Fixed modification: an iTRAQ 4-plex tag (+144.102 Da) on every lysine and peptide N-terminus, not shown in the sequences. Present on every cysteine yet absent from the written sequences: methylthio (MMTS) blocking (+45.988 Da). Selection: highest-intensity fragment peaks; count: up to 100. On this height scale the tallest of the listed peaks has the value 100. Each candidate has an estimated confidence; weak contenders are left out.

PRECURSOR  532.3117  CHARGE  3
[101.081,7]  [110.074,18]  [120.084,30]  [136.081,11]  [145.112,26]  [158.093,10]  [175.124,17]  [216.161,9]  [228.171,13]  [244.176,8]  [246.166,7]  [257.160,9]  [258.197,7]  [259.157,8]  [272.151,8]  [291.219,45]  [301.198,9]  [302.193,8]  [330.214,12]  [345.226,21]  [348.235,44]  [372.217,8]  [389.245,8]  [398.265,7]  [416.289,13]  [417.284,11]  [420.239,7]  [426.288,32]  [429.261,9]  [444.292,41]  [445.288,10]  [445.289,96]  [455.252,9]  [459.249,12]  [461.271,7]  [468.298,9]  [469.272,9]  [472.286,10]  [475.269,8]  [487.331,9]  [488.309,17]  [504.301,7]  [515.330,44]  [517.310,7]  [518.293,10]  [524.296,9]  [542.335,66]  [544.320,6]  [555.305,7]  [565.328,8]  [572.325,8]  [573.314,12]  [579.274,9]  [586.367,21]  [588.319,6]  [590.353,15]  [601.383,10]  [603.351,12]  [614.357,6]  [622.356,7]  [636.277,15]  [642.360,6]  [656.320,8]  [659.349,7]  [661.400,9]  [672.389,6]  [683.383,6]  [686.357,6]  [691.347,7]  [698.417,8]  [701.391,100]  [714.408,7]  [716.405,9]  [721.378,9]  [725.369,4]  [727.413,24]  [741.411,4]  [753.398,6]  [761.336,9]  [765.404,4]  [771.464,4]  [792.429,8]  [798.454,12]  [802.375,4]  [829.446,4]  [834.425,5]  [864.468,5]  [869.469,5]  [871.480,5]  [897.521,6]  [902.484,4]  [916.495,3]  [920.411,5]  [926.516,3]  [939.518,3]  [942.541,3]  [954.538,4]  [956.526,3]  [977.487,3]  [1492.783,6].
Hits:
  ISVAADPVGVPPGK (confidence 95%)
  LSVAADPVGVPPGK (confidence 5%)
Backbone bonds with an ion: 13 of 13
Observed mass: 1593.913 Da
Order not shown by the fragments: none
Labelled peaks, assuming the first:
258.197 → b1
291.219 → y1
345.226 → b2
348.235 → y2
426.288 → b3-18
444.292 → b3
445.289 → y3
515.330 → b4
542.335 → y4
586.367 → b5
683.383 → b6-18
701.391 → b6
798.454 → b7
897.521 → b8
954.538 → b9

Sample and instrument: The biological source of the sample is Acidithiobacillus ferrooxidans ATCC 53993. Conditions of this sample: strain: ATCC 53993; material: cells; itraq mix: control (114), adapted to 100 mM CdSO4 (115), 60 min shock in 75 mM CdSO4 (116). The protein sample was treated with trypsin for digestion. Run on TripleTOF 5600.